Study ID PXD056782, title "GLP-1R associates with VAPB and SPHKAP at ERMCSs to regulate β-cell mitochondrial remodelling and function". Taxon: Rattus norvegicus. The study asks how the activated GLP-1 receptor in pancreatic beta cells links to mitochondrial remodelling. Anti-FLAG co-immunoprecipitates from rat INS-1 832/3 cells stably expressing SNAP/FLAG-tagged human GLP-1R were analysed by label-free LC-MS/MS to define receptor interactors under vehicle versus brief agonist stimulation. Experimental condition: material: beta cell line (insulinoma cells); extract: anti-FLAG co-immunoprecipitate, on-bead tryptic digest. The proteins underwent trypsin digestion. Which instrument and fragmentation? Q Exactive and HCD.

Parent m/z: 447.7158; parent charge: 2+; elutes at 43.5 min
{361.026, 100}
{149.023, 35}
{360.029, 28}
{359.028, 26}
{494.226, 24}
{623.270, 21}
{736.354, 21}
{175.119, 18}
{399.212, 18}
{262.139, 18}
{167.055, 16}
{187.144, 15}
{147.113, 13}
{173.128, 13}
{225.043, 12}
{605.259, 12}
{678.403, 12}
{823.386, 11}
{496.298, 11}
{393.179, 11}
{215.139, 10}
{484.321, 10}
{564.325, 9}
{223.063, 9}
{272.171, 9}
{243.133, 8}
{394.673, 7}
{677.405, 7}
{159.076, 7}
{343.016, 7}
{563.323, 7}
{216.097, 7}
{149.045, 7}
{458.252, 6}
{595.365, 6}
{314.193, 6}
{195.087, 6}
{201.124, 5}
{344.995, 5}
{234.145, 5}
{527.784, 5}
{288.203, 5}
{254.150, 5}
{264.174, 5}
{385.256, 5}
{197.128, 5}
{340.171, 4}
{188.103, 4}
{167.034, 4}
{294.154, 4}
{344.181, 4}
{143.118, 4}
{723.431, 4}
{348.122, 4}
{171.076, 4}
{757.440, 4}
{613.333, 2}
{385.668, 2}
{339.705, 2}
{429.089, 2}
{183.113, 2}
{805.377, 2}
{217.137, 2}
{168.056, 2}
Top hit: ASLETMDK [99%]
PTMs: none | Monoisotopic mass: 893.4164 Da | Backbone bonds with an ion: 7 of 7 | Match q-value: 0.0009 | Protein match: Fatty-acid amide hydrolase 1 (Faah, P97612) | Protein's organism: Rattus norvegicus
Assignments:
y1	147.113
b2	159.076
b3-H2O	254.150
y2	262.139
internal-LET	344.181
internal-TMD	348.122
y3	393.179
y4	494.226
y5-H2O	605.259
y5	623.270
y6	736.354
y7-H2O	805.377
y7	823.386